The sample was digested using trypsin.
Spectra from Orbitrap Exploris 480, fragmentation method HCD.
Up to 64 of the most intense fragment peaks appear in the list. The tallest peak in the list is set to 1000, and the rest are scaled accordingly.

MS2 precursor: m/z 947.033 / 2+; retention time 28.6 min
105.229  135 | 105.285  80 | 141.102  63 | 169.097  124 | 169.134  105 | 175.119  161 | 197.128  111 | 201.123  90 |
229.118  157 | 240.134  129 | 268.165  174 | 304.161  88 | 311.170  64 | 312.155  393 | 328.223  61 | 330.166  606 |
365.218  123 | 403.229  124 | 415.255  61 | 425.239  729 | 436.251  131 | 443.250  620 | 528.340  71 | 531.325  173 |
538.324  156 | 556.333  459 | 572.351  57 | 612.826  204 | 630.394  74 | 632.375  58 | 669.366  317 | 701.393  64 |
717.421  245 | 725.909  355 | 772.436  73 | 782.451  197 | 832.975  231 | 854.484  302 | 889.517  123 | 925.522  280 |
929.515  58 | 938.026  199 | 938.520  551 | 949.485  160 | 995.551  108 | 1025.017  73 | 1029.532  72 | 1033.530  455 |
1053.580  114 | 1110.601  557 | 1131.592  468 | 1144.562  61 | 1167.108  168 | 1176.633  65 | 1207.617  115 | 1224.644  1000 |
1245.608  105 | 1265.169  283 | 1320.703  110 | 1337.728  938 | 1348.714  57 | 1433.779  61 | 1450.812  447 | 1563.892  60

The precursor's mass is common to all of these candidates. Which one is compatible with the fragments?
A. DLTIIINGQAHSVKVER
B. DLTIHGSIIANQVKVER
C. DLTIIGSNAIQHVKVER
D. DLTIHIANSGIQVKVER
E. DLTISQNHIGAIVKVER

Chosen: A (DLTIIINGQAHSVKVER).

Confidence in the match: firm
Assignments:
  175.119 y1
  201.123 a2
  229.118 b2
  304.161 y2
  312.155 b3-H2O
  328.223 LTI internal
  330.166 b3
  403.229 y3
  415.255 a4
  425.239 b4-H2O
  443.250 b4
  528.340 a5
  531.325 y4
  538.324 b5-H2O
  556.333 b5
  612.826 y11²⁺
  630.394 y5
  669.366 y12²⁺
  717.421 y6
  725.909 y13²⁺
  782.451 y14²⁺
  832.975 y15²⁺
  854.484 y7
  889.517 y16²⁺
  925.522 y8
  938.026 precursor-H2O²⁺
  938.520 precursor-NH3²⁺
  1053.580 y9
  1110.601 y10
  1176.633 b11
  1207.617 y11-NH3
  1224.644 y11
  1320.703 y12-NH3
  1337.728 y12
  1433.779 y13-NH3
  1450.812 y13
  1563.892 y14
Likely also present: AAPAPVAPVPAPAKNELTDEQAEAIAAAR (3+), giving b3 240.134, b4 311.170, y6 572.351, y7 701.393, y8 772.436, y10 1029.532, y11 1144.562, y12 1245.608